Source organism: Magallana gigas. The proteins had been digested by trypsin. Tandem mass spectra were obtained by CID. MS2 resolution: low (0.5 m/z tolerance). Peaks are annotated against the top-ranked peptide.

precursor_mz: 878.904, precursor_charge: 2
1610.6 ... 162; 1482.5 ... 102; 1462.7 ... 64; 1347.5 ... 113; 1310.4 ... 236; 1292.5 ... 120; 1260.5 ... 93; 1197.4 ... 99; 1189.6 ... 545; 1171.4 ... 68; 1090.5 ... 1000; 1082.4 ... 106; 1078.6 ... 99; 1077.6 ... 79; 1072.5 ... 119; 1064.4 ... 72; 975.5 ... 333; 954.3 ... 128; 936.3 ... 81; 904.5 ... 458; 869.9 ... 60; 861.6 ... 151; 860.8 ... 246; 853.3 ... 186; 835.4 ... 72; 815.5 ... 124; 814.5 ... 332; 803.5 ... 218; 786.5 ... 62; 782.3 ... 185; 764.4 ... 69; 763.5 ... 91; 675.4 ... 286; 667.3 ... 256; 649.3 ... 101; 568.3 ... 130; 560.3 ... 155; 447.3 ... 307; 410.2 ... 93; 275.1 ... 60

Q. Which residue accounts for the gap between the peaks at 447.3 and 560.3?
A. A residue mass of 113.1, that of leucine or isoleucine (L/I), matches the observed gap of 113.0.

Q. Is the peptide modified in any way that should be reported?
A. Modifications to report: none.

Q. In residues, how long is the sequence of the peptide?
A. 17 residues.

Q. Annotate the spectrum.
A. 275.1 is y3 | 410.2 is b3 | 447.3 is y5 | 560.3 is y6 | 568.3 is b5 | 649.3 is b6-H2O | 667.3 is b6 | 675.4 is y7 | 782.3 is b7 | 786.5 is y8-NH3 | 803.5 is y8 | 835.4 is b8-H2O | 853.3 is b8 | 869.9 is parent-H2O^2 | 904.5 is y9 | 936.3 is b9-H2O | 954.3 is b9 | 975.5 is y10 | 1064.4 is b10-H2O | 1072.5 is y11-H2O | 1082.4 is b10 | 1090.5 is y11 | 1171.4 is y12-H2O | 1189.6 is y12 | 1197.4 is b11 | 1260.5 is y13 | 1292.5 is b12-H2O | 1347.5 is y14 | 1462.7 is y15 | 1610.6 is b16

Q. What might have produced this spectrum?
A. FFDSAVDATQDIGDGAK [99%]

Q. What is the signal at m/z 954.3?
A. The peak at m/z 954.3 belongs to b9, i.e. the first 9 residues (FFDSAVDAT), charge 1+.

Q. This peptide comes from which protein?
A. Succinyl-CoA:3-ketoacid-coenzyme A transferase (A0A8W8MR00), residues 44 to 60 (shared; other genes: 2).

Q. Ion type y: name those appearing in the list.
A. y3, y5, y6, y7, y8, y9, y10, y11, y12, y13, y14 and y15.